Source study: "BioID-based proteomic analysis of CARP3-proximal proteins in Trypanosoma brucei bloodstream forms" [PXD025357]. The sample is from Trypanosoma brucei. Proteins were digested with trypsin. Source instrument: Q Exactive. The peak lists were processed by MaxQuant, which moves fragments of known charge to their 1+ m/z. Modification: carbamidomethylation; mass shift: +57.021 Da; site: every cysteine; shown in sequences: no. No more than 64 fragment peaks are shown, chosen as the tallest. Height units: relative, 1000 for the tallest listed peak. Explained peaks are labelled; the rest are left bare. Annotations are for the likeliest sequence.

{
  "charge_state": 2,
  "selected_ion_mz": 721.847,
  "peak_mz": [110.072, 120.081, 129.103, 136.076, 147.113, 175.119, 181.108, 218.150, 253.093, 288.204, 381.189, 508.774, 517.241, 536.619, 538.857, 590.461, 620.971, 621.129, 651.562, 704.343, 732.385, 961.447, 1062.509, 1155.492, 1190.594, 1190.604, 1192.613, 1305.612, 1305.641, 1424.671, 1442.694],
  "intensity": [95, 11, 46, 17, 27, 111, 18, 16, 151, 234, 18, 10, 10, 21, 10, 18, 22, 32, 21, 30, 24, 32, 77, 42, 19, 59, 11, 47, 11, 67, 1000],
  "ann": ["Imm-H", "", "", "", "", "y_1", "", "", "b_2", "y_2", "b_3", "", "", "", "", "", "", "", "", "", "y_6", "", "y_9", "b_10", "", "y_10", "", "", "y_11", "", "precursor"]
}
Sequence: HDKTNDELSDLR
Reliability: 99%
Competing matches: none close
PTMs: none | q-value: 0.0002 | Measured neutral mass: 1441.679 Da | Stretches of unproven order: T4-D6, E7-D10